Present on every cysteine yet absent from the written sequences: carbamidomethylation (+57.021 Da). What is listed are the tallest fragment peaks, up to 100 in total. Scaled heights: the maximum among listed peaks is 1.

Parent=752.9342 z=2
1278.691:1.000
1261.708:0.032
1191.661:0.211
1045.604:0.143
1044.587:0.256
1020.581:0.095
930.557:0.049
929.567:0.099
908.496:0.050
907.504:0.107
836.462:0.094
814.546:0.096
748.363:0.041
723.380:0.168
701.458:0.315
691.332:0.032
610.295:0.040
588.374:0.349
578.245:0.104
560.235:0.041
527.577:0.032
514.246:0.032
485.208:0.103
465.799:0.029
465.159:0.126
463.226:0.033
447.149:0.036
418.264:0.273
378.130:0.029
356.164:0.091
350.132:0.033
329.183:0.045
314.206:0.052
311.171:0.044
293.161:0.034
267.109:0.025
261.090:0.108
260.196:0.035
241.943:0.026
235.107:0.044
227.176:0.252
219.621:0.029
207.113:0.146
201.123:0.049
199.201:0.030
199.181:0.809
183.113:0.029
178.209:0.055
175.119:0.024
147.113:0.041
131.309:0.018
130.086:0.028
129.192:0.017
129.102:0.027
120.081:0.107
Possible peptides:
1. LISFDDIIGISALK, 99%
Intensity explained: 72% | Bonds covered: 10 of 13 | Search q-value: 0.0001 | Protein's organism: Trichoplusia ni | Observed mass: 1503.854 Da
Fragment assignments:
- imm(F), 120.081
- y1-H2O, 129.102
- y1-NH3, 130.086
- y1, 147.113
- internal-IS-H2O, 183.113
- a2, 199.181
- internal-IS, 201.123
- internal-SF-CO, 207.113
- b2, 227.176
- internal-SF, 235.107
- y2, 260.196
- b3, 314.206
- internal-GISA, 329.183
- internal-SFD, 350.132
- internal-FDD, 378.130
- y4, 418.264
- internal-SFDD, 465.159
- y6, 588.374
- b6, 691.332
- y7, 701.458
- y8, 814.546
- y9, 929.567
- y10, 1044.587
- y11, 1191.661
- y12, 1278.691

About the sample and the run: Species in the dataset: Spodoptera frugiperda and Trichoplusia ni. Sample conditions: strain: High Five; material: cells; extract: tryptic peptides, high pH reversed-phase prefractionated; method: MaxQuant Andromeda peak list, HCD FTMS. The proteins underwent trypsin digestion. Peaks come from MaxQuant's processed lists, in which most multiply charged fragments are given as 1+.